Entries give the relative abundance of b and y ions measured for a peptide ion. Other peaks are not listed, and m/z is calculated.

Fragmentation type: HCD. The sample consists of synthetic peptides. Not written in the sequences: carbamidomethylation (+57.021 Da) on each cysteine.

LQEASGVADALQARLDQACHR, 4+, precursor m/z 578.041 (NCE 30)
175.119(8) = y1
242.150(24) = b2
371.193(7) = b3
442.230(2) = b4
456.570(5) = y11^3+
472.209(2) = y3
480.249(2) = y12^3+
518.592(2) = y13^3+
528.262(2) = y8^2+
542.271(10) = y14^3+
543.246(2) = y4
563.780(19) = y9^2+
586.283(13) = b6
627.810(49) = y10^2+
646.990(2) = y18^3+
671.304(8) = y5
684.352(49) = y11^2+
685.352(22) = b7
719.870(37) = y12^2+
777.384(69) = y13^2+
812.902(100) = y14^2+
862.436(6) = y15^2+
871.416(6) = b9
890.947(15) = y16^2+
934.463(17) = y17^2+
942.453(4) = b10

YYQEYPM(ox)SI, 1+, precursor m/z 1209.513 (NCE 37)
132.102(5) = y1
219.134(14) = y2
327.134(41) = b2
366.169(41) = y3
455.193(29) = b3
463.222(100) = y4
584.235(8) = b4
626.285(7) = y5

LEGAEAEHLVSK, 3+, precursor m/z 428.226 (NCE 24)
147.113(2) = y1
234.145(7) = y2
243.134(21) = b2
333.213(3) = y3
392.222(4) = y7^2+
446.297(3) = y4
456.743(7) = y8^2+
492.261(5) = y9^2+
520.772(100) = y10^2+
583.356(4) = y5
585.293(29) = y11^2+
712.399(3) = y6
783.436(5) = y7
912.479(3) = y8